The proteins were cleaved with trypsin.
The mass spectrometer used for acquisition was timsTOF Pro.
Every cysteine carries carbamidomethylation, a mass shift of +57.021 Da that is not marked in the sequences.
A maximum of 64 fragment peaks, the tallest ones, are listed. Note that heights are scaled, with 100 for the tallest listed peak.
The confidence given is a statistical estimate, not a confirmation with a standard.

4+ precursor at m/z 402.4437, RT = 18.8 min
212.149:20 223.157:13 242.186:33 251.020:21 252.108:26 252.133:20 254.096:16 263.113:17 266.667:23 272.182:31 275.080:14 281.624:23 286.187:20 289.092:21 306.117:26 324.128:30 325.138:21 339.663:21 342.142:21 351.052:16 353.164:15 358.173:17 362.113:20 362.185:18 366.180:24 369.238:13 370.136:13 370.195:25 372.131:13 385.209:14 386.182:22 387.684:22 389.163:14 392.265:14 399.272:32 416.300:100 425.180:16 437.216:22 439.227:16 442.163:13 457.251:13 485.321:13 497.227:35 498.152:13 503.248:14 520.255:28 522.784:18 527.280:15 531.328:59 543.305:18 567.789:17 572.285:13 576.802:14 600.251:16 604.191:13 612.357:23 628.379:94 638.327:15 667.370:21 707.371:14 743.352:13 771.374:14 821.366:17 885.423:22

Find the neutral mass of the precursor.
1605.746 Da; that is (m/z − 1.00728) times 4.

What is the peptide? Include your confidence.
  MGEHLHNCPDLKR (confidence 99%)

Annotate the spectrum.
y(2)-NH3	286.187
b(6)++	353.164
y(3)-NH3	399.272
y(3)	416.300
int. GEHL	437.216
y(8)++	520.255
y(4)	531.328
y(9)-H2O++	567.789
y(9)++	576.802
y(5)	628.379
y(6)-NH3	771.374
y(7)-NH3	885.423